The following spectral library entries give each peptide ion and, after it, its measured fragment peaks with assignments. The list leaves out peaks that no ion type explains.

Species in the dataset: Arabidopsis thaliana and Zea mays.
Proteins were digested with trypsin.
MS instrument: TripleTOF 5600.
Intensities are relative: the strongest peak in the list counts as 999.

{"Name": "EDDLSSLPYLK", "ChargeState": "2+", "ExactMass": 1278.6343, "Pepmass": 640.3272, "mz": [130.090, 147.118, 227.063, 233.129, 245.077, 260.198, 261.128, 342.102, 360.107, 374.210, 423.255, 455.175, 473.201, 520.317, 542.224, 633.399, 720.436, 789.442, 807.460, 920.549, 1035.566, 1150.589], "y": [50, 56, 53, 163, 43, 149, 272, 379, 190, 116, 47, 116, 40, 955, 76, 92, 279, 51, 999, 68, 113, 55], "ion": ["y1-NH3", "y1", "b2-H2O", "int. PY-CO", "b2", "y2", "int. PY", "b3-H2O", "b3", "int. LPY", "y3", "b4-H2O", "b4", "y4", "b5-H2O", "y5", "y6", "y7-H2O", "y7", "y8", "y9", "y10"]}
Posterior probability: 99%